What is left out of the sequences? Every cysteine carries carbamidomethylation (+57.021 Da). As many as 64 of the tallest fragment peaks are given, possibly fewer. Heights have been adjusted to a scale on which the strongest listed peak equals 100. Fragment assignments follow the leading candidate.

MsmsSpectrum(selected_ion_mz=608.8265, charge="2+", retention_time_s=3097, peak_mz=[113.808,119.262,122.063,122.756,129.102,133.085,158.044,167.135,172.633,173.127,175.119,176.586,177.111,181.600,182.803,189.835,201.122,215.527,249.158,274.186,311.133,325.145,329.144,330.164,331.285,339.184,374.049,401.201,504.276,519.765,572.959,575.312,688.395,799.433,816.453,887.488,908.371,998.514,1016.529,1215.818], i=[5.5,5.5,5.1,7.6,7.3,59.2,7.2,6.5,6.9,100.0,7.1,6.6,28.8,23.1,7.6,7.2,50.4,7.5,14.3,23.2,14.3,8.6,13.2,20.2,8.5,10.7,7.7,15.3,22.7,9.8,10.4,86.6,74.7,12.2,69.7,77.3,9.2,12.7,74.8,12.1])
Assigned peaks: {"173.127": "a(2)", "575.312": "y(5)", "887.488": "y(8)", "1016.529": "y(9)", "688.395": "y(6)", "816.453": "y(7)", "201.122": "b(2)", "274.186": "y(2)", "504.276": "y(4)", "330.164": "b(3)", "401.201": "b(4)", "311.133": "int(EAQ-18)", "329.144": "int(EAQ)", "998.514": "y(9)-18", "799.433": "y(7)-17", "175.119": "y(1)"}
Candidate peptides:
1) SLEAQLATEVR - 0.99
Formula: C51H89N15O19
Error: -6.1 ppm
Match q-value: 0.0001
Measured neutral mass: 1215.638 Da
Order taken from the database: S1-L2, T8-E9

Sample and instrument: Proteolysis: trypsin. Data were collected with HCD fragmentation on Orbitrap Fusion Lumos.